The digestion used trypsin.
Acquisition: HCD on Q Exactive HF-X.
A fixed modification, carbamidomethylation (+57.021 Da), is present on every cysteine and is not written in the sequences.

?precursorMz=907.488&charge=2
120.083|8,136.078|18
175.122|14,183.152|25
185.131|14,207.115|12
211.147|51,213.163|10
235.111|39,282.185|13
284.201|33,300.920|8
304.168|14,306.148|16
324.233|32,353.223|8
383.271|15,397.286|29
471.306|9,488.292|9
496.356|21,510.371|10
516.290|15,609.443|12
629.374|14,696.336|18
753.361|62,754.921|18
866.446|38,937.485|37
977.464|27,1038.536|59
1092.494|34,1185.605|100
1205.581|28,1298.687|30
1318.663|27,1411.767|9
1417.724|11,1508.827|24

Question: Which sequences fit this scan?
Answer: YAAPLIFTALGGTFSER 99%

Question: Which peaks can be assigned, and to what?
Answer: 1185.605 y11, 753.361 y7, 1038.536 y10, 211.147 int. PL, 235.111 b2, 866.446 y8, 937.485 y9, 324.233 int. PLI, 1298.687 y12, 183.152 int. PL-CO, 1508.827 y14, 136.078 imm Y, 696.336 y6, 754.921 y14++, 306.148 b3, 516.290 b5, 629.374 b6, 175.122 y1, 304.168 y2, 185.131 int. AL, 282.185 int. APL, 207.115 a2, 471.306 int. PLIF, 1411.767 y13, 488.292 a5, 353.223 int. AAPL, 120.083 imm F

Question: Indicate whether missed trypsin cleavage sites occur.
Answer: No, none.

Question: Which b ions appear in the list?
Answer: b2, b3, b5 and b6.